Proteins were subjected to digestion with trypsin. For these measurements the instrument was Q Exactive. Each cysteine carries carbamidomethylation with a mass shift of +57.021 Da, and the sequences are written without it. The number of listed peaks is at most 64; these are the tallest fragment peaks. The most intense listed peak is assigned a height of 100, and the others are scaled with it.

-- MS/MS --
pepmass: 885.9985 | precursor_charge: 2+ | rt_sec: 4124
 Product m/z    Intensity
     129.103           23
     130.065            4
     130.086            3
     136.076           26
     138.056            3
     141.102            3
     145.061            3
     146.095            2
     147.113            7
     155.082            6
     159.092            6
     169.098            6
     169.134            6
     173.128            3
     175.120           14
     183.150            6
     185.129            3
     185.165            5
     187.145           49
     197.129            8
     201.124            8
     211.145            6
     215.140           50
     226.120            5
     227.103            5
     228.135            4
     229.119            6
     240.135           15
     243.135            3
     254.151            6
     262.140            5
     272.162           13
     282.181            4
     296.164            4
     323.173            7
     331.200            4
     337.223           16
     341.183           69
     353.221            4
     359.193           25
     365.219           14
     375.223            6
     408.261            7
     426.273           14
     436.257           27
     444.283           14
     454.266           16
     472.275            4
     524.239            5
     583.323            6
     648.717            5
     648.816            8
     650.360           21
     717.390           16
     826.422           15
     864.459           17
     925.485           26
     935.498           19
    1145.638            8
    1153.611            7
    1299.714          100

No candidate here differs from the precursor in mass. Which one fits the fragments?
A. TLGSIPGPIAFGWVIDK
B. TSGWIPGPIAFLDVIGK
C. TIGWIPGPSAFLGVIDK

Candidate A, TLGSIPGPIAFGWVIDK. Matched ions (b and y): 13 for A, 1 for B and 5 for C.

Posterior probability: 99%
Peak identities: 147.11 = y1+, 262.14 = y2+, 375.22 = y3+, 717.39 = y6+, 864.46 = y7+, 935.50 = y8+, 1145.64 = y10+, 1299.71 = y12+, 650.36 = y12++, 215.14 = b2+, 272.16 = b3+, 359.19 = b4+, 472.28 = b5+, 129.10 = y1-H2O+, 130.09 = y1-NH3+, 197.13 = b2-H2O+, 254.15 = b3-H2O+, 341.18 = b4-H2O+, 454.27 = b5-H2O+, 187.15 = a2+, 331.20 = a4+, 444.28 = a5+, 145.06 = internal GS, 155.08 = internal PG, 173.13 = internal SI-CO, 183.15 = internal IP-CO, 185.13 = internal IA, 201.12 = internal SI, 211.15 = internal IP, 229.12 = internal ID, 282.18 = internal PIA, 365.22 = internal IPGP, 436.26 = internal PGPIA, 583.32 = internal PGPIAF, 159.09 = Imm-W